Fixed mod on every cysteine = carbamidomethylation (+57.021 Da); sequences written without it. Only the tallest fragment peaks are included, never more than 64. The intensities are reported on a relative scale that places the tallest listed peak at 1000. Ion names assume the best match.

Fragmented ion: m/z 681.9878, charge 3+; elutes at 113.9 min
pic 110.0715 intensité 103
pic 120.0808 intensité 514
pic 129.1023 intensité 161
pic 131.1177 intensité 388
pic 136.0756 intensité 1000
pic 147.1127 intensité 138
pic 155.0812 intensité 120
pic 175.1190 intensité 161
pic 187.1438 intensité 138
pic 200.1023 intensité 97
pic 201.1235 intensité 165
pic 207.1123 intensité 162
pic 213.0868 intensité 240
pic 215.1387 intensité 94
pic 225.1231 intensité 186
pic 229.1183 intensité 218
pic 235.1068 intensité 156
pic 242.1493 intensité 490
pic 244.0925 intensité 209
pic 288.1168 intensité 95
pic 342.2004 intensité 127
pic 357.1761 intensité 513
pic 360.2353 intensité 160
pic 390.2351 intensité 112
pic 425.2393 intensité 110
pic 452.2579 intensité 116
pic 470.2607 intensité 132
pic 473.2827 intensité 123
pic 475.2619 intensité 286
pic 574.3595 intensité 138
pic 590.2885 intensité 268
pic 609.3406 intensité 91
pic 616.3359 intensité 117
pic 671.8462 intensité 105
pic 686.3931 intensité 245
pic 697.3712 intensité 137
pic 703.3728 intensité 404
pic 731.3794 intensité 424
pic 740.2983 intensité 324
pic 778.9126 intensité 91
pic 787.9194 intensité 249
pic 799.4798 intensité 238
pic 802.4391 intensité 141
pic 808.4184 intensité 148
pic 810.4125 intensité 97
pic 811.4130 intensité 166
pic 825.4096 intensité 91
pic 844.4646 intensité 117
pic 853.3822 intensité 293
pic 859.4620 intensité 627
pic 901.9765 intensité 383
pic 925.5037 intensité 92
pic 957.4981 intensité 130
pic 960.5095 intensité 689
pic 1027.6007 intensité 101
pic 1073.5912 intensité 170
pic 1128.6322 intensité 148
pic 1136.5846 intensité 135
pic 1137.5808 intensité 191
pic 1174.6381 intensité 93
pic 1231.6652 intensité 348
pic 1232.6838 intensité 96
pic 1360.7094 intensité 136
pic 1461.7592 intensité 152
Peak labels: 147.1127 (y1), 390.2351 (y4), 574.3595 (y6), 808.4184 (y8), 740.2983 (b6), 853.3822 (b7), 129.1023 (y1-18), 201.1235 (y2-17), 703.3728 (y7-18), 110.0715 (imm H), 136.0756 (imm Y)
Shortlist:
* [Gln->pyro-Glu]-QYDVHNLYGYSM[Oxidation]AIATAK, 90%
PTMs: cyclisation to pyroglutamate on the N-terminus and oxidation on M12 | Molecular formula: C92H134N22O29S | Precursor error: +0.4 ppm | Intensity explained: 21% | Bond coverage: 6 of 17 | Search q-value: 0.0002 | Source protein: Sucrase-isomaltase, intestinal (Mgam, A0A571BF69) | Location: 553-570 | Measured neutral mass: 2042.942 Da | Order not fixed by the main ion series: Q1-N6, Y8-Y10, S11-M12, A13-I14, A15-A17
Probable co-eluting peptide: YATDLLNVALNR [z=2] - 175.1190 (y1), 235.1068 (b2), 473.2827 (y4), 686.3931 (y6), 799.4798 (y7), 1128.6322 (y10)

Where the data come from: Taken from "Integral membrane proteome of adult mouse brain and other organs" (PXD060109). The sample was taken from Mus musculus. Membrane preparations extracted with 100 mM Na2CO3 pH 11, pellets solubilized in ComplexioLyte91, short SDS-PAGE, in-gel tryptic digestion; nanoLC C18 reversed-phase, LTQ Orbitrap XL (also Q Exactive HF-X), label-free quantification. The digesting enzyme was trypsin.